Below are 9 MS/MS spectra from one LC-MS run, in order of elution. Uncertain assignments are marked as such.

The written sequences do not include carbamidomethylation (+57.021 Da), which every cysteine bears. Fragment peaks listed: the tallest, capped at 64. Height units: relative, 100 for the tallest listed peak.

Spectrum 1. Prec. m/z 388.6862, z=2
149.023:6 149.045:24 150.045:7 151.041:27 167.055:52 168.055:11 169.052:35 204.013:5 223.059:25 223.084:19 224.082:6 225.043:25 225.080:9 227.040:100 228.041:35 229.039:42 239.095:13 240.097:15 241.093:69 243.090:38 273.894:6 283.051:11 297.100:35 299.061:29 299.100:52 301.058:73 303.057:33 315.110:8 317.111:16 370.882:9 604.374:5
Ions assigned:
- 317.11: b4
- 299.10: b4-H2O
Likeliest peptide: GGSDERR, possible

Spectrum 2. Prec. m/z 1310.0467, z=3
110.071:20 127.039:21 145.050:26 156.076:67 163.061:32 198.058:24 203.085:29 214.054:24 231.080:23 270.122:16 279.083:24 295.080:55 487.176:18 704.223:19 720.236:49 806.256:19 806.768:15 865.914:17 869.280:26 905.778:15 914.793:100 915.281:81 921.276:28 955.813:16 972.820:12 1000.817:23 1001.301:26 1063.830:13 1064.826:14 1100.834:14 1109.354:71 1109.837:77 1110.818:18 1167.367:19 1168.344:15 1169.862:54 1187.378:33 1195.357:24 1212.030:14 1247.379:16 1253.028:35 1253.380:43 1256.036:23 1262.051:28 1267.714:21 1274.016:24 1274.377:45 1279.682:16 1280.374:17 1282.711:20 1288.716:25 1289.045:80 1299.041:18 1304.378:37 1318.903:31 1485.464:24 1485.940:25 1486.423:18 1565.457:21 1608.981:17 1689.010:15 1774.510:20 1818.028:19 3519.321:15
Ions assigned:
- 156.08: y1 +H
- 270.12: y2 +N
- 487.18: y4 +GC
- 704.22: y6 +GC
- 921.28: y8 +GC
- 1187.38: y10 +HE
- 720.24: y12++ +HD
- 806.26: y14++ +GD
- 914.79: y16++ +GC
- 1000.82: y18++ +GD
- 1109.35: y20++ +GC
- 1195.36: y22++ +GD
- 1318.90: y24++ +SC
- 1212.03: y34+++
- 295.08: b2 +M(ox)M(ox)
- 905.78: y16-H2O++
- 1100.83: y20-NH3++
- 231.08: b2-CH4SO
- 1288.72: precursor-CH4SO+++
- 1304.38: precursor-NH3+++
- 110.07: Imm-H
- 1289.05: precursor-CH4SO+++ isotope
Likeliest peptide: M(ox)M(ox)SGGGCSCGCDSCGDGCGDGCGDHDHEGCGCGCNH, probable

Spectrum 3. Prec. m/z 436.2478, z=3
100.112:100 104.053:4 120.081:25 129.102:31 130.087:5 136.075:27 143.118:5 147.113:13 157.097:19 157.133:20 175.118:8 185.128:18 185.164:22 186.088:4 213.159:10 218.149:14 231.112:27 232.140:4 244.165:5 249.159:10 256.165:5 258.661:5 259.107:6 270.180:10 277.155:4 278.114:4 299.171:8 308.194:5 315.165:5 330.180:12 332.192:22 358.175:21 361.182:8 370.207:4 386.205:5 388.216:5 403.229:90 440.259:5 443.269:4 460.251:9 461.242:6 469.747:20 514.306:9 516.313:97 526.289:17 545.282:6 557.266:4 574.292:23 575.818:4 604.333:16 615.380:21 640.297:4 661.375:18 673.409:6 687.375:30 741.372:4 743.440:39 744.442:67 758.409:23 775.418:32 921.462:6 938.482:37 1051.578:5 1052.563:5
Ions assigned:
- 147.11: y1 +K
- 244.17: y2 +P
- 514.31: y4 +NR
- 661.38: y5 +F
- 775.42: y6 +N
- 388.22: y6++
- 938.48: y7 +Y
- 469.75: y7++
- 1051.58: y8 +I
- 526.29: y8++
- 575.82: y9++ +V
- 604.33: y10++ +G
- 157.10: b2 +VG
- 256.17: b3 +V
- 130.09: y1-NH3
- 921.46: y7-NH3
- 129.10: a2
- 270.18: internal GVI
- 120.08: Imm-F
- 136.08: Imm-Y
Likeliest peptide: VGVIYNFNRPK, confident

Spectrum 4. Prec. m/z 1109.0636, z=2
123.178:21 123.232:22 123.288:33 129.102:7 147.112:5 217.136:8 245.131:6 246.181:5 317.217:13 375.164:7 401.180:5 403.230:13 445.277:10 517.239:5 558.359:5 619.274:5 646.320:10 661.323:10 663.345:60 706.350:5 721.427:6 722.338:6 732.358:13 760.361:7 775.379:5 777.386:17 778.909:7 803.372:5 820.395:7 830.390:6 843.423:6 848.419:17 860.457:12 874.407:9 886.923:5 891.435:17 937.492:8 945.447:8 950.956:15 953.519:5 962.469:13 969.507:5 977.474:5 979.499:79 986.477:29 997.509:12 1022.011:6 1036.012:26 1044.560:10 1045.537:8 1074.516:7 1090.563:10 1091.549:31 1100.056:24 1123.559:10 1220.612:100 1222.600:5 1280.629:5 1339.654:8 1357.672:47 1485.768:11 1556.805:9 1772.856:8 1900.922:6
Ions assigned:
- 147.11: y1 +K
- 246.18: y2 +V
- 317.22: y3 +A
- 445.28: y4 +Q
- 558.36: y5 +L
- 721.43: y6 +Y
- 937.49: y8 +SE
- 1123.56: y10 +GE
- 1220.61: y11 +P
- 1357.67: y12 +H
- 1485.77: y13 +K
- 1556.81: y14 +A
- 778.91: y14++
- 843.42: y15++ +E
- 245.13: b2 +IM
- 661.32: b6
- 732.36: b7 +A
- 860.46: b8 +K
- 997.51: b9 +H
- 1280.63: b12 +PGE
- 830.39: b15++ +SEY
- 1772.86: b16 +L
- 886.92: b16++
- 1900.92: b17 +Q
- 950.96: b17++
- 986.48: b18++ +A
- 1036.01: b19++ +V
- 129.10: y1-H2O
- 1339.65: y12-H2O
- 401.18: b4-H2O
- 979.50: b9-H2O
- 977.47: b18-H2O++
- 217.14: a2
- 1100.06: precursor-H2O++
Likeliest peptide: IMSSLEAKHPGESEYLQAVK, confident

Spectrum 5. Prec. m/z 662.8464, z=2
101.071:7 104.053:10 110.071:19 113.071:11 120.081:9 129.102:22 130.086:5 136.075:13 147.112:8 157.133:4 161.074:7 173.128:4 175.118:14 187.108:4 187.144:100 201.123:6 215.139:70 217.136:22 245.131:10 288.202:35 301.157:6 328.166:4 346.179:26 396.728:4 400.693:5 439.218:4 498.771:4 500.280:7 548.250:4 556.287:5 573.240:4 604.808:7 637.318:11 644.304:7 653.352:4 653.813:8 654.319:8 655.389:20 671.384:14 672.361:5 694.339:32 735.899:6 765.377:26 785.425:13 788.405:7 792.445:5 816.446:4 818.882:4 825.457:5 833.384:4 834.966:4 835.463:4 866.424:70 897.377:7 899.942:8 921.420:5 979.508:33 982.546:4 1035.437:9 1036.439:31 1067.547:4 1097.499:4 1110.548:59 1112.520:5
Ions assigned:
- 147.11: y1 +K
- 439.22: y3 +YE
- 637.32: y5 +PT
- 694.34: y6 +G
- 765.38: y7 +A
- 866.42: y8 +T
- 979.51: y9 +I
- 1110.55: y10 +M
- 215.14: b2 +TI
- 346.18: b3 +M
- 785.43: b8
- 129.10: y1-H2O
- 130.09: y1-NH3
- 328.17: b3-H2O
- 187.14: a2
- 217.14: internal IM-CO
- 245.13: internal IM
- 104.05: Imm-M
- 136.08: Imm-Y
Likeliest peptide: TIMITAGPTYEK, confident

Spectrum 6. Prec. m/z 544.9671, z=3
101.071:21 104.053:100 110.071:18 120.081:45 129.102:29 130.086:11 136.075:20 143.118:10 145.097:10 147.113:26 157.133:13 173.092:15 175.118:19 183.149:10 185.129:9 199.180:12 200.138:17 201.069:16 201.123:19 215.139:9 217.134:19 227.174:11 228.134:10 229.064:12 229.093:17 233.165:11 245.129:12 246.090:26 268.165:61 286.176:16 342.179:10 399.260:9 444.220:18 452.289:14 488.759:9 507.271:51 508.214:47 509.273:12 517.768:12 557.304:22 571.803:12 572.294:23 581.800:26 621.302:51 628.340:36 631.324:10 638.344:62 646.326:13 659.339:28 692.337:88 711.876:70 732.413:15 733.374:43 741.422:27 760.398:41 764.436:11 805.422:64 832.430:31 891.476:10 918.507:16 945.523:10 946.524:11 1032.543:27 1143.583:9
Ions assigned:
- 175.12: y1 +R
- 517.77: y8++
- 581.80: y9++ +Q
- 638.34: y10++ +L
- 711.88: y11++ +F
- 760.40: y12++ +P
- 507.27: y12+++
- 832.43: b7-NH3
- 183.15: a2
- 101.07: Imm-Q
- 120.08: Imm-F
- 136.08: Imm-Y
Likeliest peptide: LPFLQYSENRPLR, confident
Another precursor seems to contribute: ATILALGEM(ox)R [z=2] - b2 173.09, b3 286.18, b4 399.26, y4 508.21, y5 621.30, y6 692.34, y7 805.42, y8 918.51

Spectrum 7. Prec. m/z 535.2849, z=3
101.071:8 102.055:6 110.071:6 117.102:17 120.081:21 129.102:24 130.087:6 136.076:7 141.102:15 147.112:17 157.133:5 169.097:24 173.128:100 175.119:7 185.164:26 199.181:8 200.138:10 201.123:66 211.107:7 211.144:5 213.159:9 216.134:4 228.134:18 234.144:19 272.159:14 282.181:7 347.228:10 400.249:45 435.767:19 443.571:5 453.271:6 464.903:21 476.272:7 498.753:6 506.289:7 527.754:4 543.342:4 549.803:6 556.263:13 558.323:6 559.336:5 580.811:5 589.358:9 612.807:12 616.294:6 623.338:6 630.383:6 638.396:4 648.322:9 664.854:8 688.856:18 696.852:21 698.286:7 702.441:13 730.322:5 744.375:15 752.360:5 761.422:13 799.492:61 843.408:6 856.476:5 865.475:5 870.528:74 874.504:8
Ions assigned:
- 147.11: y1 +K
- 234.14: y2 +S
- 347.23: y3 +I
- 543.34: y5 +PV
- 630.38: y6 +S
- 761.42: y7 +M
- 874.50: y8 +I
- 506.29: y9++ +H
- 549.80: y10++ +S
- 623.34: y11++ +F
- 688.86: y12++ +M
- 228.13: b2 +VQ
- 730.32: b6
- 843.41: b7 +I
- 129.10: y1-H2O
- 130.09: y1-NH3
- 216.13: y2-H2O
- 744.38: y13-NH3++
- 211.11: b2-NH3
- 200.14: a2
- 101.07: Imm-Q
- 110.07: Imm-H
- 120.08: Imm-F
Likeliest peptide: VQMFSHIMSPVISK, confident
Another precursor seems to contribute: TVAPLIELSK [z=2] - b2 201.12, b3 272.16, y4 476.27, y5 589.36, y6 702.44, y7 799.49, y8 870.53

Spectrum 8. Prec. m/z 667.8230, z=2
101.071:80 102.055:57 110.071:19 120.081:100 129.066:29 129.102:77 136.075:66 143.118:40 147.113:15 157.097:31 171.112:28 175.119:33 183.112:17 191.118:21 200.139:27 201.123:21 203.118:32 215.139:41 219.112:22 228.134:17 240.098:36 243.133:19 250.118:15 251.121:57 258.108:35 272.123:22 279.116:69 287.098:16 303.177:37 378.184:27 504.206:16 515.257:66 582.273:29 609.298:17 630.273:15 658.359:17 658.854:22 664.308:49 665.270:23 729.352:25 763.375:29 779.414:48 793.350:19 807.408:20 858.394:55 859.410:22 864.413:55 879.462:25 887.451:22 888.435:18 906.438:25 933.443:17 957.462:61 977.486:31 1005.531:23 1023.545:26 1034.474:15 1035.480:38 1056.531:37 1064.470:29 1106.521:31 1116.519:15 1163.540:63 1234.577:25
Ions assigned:
- 175.12: y1 +R
- 303.18: y2 +Q
- 515.26: y4 +PD
- 729.35: y6 +VD
- 858.39: y7 +E
- 957.46: y8 +V
- 1056.53: y9 +V
- 279.12: b2 +FM
- 378.18: b3 +V
- 251.12: a2
- 101.07: Imm-Q
- 102.06: Imm-E
- 120.08: Imm-F
Likeliest peptide: FMVVEVDPDQR, confident

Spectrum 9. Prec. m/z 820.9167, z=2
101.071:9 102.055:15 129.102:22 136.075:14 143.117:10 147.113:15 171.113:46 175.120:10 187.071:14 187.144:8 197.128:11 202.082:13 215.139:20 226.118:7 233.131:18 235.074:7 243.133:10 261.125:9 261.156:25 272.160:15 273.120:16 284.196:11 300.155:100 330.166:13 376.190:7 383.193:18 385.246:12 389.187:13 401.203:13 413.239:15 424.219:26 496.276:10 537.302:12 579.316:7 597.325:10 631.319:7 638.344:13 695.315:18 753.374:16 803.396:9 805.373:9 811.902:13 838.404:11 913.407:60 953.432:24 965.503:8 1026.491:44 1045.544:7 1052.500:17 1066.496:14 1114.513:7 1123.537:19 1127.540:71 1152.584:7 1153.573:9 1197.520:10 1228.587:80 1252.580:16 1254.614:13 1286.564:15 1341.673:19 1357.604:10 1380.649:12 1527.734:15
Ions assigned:
- 147.11: y1 +K
- 261.16: y2 +N
- 424.22: y3 +Y
- 537.30: y4 +L
- 638.34: y5 +T
- 753.37: y6 +D
- 913.41: y7 +C
- 1026.49: y8 +L
- 1127.54: y9 +T
- 1228.59: y10 +T
- 1341.67: y11 +L
- 1527.73: y13 +GE
- 171.11: b2 +IG
- 300.16: b3 +E
- 413.24: b4 +L
- 129.10: y1-H2O
- 496.28: b5-H2O
- 597.33: b6-H2O
- 143.12: a2
- 272.16: a3
- 385.25: a4
- 811.90: precursor-H2O++
- 187.07: internal GE
- 187.14: internal LT-CO
- 197.13: internal LT-H2O
- 215.14: internal LT
- 243.13: internal EL
- 330.17: internal DTL
- 401.20: internal GELT
- 102.06: Imm-E
- 136.08: Imm-Y
Likeliest peptide: IGELTTLCDTLYNK, confident
Another precursor seems to contribute: M(ox)LQEAVDSLFDNSR [z=2] - y1 175.12, b2 261.13, y3 376.19, b3 389.19, y7 838.40, y8 953.43, y9 1052.50, y10 1123.54, y11 1252.58

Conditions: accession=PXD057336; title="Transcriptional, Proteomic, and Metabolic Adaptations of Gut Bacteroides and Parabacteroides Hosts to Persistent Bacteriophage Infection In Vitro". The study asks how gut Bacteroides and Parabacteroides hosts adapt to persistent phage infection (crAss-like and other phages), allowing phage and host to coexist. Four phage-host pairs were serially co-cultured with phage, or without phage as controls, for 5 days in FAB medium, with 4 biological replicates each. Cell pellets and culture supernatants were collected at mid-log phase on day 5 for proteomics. Peptides were generated by digestion with trypsin. The mass spectrometer used was Orbitrap Exploris 480, with HCD as the fragmentation method.